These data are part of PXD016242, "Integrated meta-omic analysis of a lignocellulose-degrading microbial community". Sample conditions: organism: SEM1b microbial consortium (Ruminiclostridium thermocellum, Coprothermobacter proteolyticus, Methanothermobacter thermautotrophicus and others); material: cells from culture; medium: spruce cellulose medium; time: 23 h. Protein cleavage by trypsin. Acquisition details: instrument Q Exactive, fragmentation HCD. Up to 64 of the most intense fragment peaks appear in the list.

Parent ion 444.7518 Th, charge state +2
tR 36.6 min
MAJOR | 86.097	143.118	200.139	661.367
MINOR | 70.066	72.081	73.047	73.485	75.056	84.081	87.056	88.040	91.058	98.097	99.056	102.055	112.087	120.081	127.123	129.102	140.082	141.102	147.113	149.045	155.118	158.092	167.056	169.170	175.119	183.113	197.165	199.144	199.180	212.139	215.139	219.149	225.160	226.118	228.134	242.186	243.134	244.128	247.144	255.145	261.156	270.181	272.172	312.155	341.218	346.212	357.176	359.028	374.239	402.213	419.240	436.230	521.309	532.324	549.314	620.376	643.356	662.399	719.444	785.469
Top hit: [Carbamidomethyl]-GLELFPR
Match confidence: likely, 70%
Competing matches: none
Neutral mass: 887.489 Da
Peaks accounted for:
ion	m/z
immonium P	70.07
immonium L/I	86.10
a1	87.06
immonium E	102.06
immonium R-NH3	112.09
immonium F	120.08
y1-NH3	158.09
y1	175.12
a2	200.14
LE-CO internal	215.14
b2	228.13
LE internal	243.13
y2-NH3	255.15
y2	272.17
b3	357.18
y3-NH3	402.21
y3	419.24
y4	532.32
y5-H2O	643.36
y5	661.37